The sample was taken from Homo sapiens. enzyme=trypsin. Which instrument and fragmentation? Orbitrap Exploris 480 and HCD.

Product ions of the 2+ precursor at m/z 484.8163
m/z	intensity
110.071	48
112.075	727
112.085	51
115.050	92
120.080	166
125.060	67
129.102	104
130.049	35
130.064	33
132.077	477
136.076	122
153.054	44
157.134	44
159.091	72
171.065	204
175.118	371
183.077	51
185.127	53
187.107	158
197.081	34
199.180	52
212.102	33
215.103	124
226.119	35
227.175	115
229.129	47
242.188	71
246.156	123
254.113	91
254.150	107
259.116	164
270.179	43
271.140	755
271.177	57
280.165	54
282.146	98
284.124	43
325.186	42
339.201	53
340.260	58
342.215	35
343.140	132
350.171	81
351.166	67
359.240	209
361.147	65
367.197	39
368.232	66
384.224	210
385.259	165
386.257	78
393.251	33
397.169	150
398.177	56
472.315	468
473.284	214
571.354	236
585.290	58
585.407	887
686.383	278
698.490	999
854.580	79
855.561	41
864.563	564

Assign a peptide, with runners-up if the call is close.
{"NK(+27.99)LILIAR": "85%"}

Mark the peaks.
| m/z | ion |
|---|---|
| 698.490 | y6 |
| 585.407 | y5 |
| 271.140 | b2 |
| 175.118 | y1 |
| 384.224 | b3 |
| 359.240 | y3 |
| 246.156 | y2 |
| 227.175 | LI internal |
| 254.113 | b2-NH3 |
| 854.580 | y7 |
| 242.188 | K(+27.99)L-CO internal |
| 340.260 | LIL internal |
| 185.127 | IA internal |
| 199.180 | LI-CO internal |
| 229.129 | y2-NH3 |
| 157.134 | IA-CO internal |
| 270.179 | K(+27.99)L internal |
| 367.197 | b3-NH3 |
| 342.215 | y3-NH3 |

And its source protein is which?
4-aminobutyrate aminotransferase, mitochondrial (ABAT, P80404), residues 451 to 458.

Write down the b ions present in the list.
b2 and b3.

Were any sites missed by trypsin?
No, none.

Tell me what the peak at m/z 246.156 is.
That's y2 at m/z 246.156, in other words the last 2 residues (AR), charge 1+.